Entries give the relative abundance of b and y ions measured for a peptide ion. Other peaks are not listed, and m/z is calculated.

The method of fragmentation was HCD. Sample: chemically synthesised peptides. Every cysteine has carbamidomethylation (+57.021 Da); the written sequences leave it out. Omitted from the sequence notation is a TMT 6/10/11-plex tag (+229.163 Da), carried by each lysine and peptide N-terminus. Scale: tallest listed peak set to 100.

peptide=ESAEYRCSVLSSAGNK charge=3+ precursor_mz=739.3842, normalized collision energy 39
* 1091.626 = 7 (y9)
* 1004.594 = 5 (y8)
* 929.470 = 25 (y15++)
* 920.938 = 9 (b15++)
* 905.525 = 31 (y7)
* 885.954 = 5 (y14++)
* 835.406 = 9 (b13++)
* 809.388 = 20 (b5)
* 799.888 = 11 (b12++)
* 792.441 = 69 (y6)
* 785.914 = 76 (y12++)
* 756.372 = 9 (b11++)
* 712.856 = 15 (b10++)
* 705.409 = 36 (y5)
* 656.314 = 16 (b9++)
* 646.325 = 100 (b4)
* 606.779 = 9 (b8++)
* 547.340 = 51 (y3)
* 517.282 = 29 (b3)
* 490.319 = 15 (y2)
* 483.248 = 24 (b6++)
* 446.245 = 18 (b2)
* 376.276 = 49 (y1)
* 359.213 = 55 (b1)

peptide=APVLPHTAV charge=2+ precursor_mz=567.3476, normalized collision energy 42
* 707.465 = 2 (b5)
* 610.413 = 100 (b4)
* 524.283 = 2 (y5)
* 508.808 = 1 (b8++)
* 497.328 = 62 (b3)
* 473.290 = 3 (b7++)
* 427.230 = 2 (y4)
* 422.766 = 6 (b6++)
* 398.260 = 7 (b2)
* 301.207 = 27 (b1)
* 189.123 = 1 (y2)

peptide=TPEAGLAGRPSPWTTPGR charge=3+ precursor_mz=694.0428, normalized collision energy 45
* 998.505 = 64 (y9)
* 926.514 = 9 (b8)
* 901.453 = 16 (y8)
* 876.468 = 5 (b15++)
* 875.455 = 14 (y17++)
* 869.493 = 12 (b7)
* 814.421 = 33 (y7)
* 798.456 = 25 (b6)
* 762.408 = 13 (y15++)
* 717.368 = 16 (y6)
* 685.372 = 80 (b5)
* 682.380 = 3 (b12++)
* 633.854 = 9 (b11++)
* 628.350 = 21 (b4)
* 606.318 = 4 (y11++)
* 557.313 = 44 (b3)
* 541.811 = 5 (b9++)
* 531.289 = 26 (y5)
* 430.241 = 20 (y4)
* 407.714 = 3 (y7++)
* 331.218 = 91 (b1)
* 329.193 = 58 (y3)
* 232.140 = 8 (y2)
* 175.119 = 100 (y1)

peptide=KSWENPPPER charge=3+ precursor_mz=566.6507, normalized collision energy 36
* 1111.517 = 7 (y9)
* 1103.625 = 13 (b5)
* 1024.485 = 4 (y8)
* 989.582 = 4 (b4)
* 860.539 = 1 (b3)
* 838.405 = 8 (y7)
* 762.417 = 13 (b9++)
* 709.363 = 16 (y6)
* 674.460 = 2 (b2)
* 649.369 = 2 (b7++)
* 600.843 = 21 (b6++)
* 595.320 = 41 (y5)
* 587.428 = 3 (b1)
* 552.316 = 100 (b5++)
* 498.267 = 15 (y4)
* 495.295 = 39 (b4++)
* 430.773 = 12 (b3++)
* 401.214 = 5 (y3)
* 337.734 = 9 (b2++)
* 298.164 = 8 (y5++)
* 294.218 = 6 (b1++)
* 249.637 = 3 (y4++)
* 175.119 = 44 (y1)

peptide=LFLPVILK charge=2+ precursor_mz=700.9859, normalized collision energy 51
* 799.528 = 2 (b5)
* 798.565 = 3 (y5)
* 701.512 = 2 (y4)
* 700.460 = 2 (b4)
* 603.407 = 18 (b3)
* 602.444 = 7 (y3)
* 490.323 = 54 (b2)
* 489.360 = 17 (y2)
* 376.276 = 24 (y1)
* 343.254 = 100 (b1)

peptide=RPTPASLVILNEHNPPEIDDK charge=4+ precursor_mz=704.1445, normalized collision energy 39
* 1520.900 = 5 (b12)
* 1391.857 = 3 (b11)
* 1277.814 = 3 (b10)
* 1164.730 = 9 (b9)
* 1156.605 = 3 (y8)
* 1051.646 = 13 (b8)
* 1042.562 = 42 (y7)
* 952.578 = 6 (b7)
* 945.509 = 35 (y6)
* 886.504 = 10 (b14++)
* 848.456 = 13 (y5)
* 839.494 = 4 (b6)
* 829.483 = 7 (b13++)
* 825.420 = 1 (y12++)
* 760.954 = 54 (b12++)
* 752.462 = 5 (b5)
* 719.414 = 20 (y4)
* 696.432 = 43 (b11++)
* 647.335 = 1 (y9++)
* 639.411 = 35 (b10++)
* 623.690 = 3 (b15+++)
* 606.330 = 27 (y3)
* 591.339 = 23 (b14+++)
* 588.311 = 1 (y13+++)
* 584.372 = 2 (b3)
* 582.869 = 73 (b9++)
* 553.324 = 22 (b13+++)
* 526.327 = 71 (b8++)
* 521.785 = 100 (y7++)
* 491.303 = 25 (y2)
* 476.793 = 28 (b7++)
* 473.258 = 29 (y6++)
* 420.250 = 9 (b6++)
* 386.271 = 7 (b1)
* 376.734 = 3 (b5++)
* 376.276 = 39 (y1)
* 341.216 = 3 (b4++)
* 292.690 = 1 (b3++)

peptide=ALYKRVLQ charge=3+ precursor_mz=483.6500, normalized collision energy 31
* 651.937 = 19 (b7++)
* 595.395 = 12 (b6++)
* 577.355 = 16 (b3)
* 574.871 = 84 (y7++)
* 545.860 = 16 (b5++)
* 518.329 = 28 (y6++)
* 515.330 = 9 (y4)
* 467.810 = 100 (b4++)
* 436.798 = 6 (y5++)
* 414.291 = 72 (b2)
* 301.207 = 38 (b1)
* 260.160 = 44 (y2)
* 147.076 = 88 (y1)

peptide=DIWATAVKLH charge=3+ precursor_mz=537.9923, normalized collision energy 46
* 986.551 = 4 (b7)
* 887.482 = 12 (b6)
* 816.445 = 14 (b5)
* 796.524 = 4 (y5)
* 725.487 = 5 (y4)
* 715.398 = 30 (b4)
* 672.408 = 15 (b8++)
* 644.361 = 42 (b3)
* 626.419 = 8 (y3)
* 458.281 = 69 (b2)
* 398.766 = 3 (y5++)
* 345.197 = 62 (b1)
* 269.161 = 13 (y2)
* 156.077 = 100 (y1)

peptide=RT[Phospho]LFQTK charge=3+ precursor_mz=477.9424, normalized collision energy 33
* 865.534 = 12 (y5)
* 752.450 = 10 (y4)
* 605.382 = 25 (y3)
* 528.776 = 2 (b6++)
* 477.323 = 57 (y2)
* 433.271 = 2 (y5++)
* 414.223 = 21 (b4++)
* 386.271 = 2 (b1)
* 376.729 = 1 (y4++)
* 376.276 = 27 (y1)
* 340.688 = 13 (b3++)
* 303.195 = 3 (y3++)
* 284.146 = 100 (b2++)
* 239.165 = 3 (y2++)
* 193.639 = 10 (b1++)